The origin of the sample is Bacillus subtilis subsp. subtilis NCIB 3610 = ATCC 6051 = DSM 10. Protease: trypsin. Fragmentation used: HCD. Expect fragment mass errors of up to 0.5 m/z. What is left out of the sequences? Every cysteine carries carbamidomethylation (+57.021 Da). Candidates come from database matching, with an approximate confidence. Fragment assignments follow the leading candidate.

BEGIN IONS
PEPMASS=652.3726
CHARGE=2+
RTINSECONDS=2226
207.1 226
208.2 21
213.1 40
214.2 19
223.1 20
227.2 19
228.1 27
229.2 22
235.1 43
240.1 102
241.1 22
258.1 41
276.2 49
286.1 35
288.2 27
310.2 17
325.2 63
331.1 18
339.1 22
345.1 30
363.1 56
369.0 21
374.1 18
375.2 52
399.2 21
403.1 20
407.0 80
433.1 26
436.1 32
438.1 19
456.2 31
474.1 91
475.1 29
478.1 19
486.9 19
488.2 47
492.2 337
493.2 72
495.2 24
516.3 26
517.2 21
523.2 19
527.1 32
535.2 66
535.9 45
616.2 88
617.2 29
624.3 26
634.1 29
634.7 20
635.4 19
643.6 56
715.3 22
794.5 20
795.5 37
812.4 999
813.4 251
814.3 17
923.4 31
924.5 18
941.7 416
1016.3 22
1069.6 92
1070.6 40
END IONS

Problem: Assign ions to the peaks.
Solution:
288.2: y2 +LR
375.2: y3 +S
488.2: y4 +L
616.2: y5 +Q
715.3: y6 +V
812.4: y7 +P
1069.6: y9 +KE
535.2: y9²⁺
235.1: b2 +SF
363.1: b3 +K
492.2: b4 +E
795.5: y7-NH3
923.4: y8-H2O
345.1: b3-H2O
474.1: b4-H2O
207.1: a2
493.2: b4 isotope
617.2: y5 isotope
813.4: y7 isotope
1070.6: y9 isotope

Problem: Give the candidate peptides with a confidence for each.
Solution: {"SFKEPVQLSLR": "secure, 99%"}

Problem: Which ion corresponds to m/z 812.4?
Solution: Peak at m/z 812.4, assigned y7: the last 7 residues (PVQLSLR), charge 1+.

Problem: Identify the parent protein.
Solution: Trifunctional nucleotide phosphoesterase protein YfkN (yfkN, O34313), residues 1293 to 1303.

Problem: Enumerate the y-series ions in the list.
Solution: y2, y3, y4, y5, y6, y7 and y9.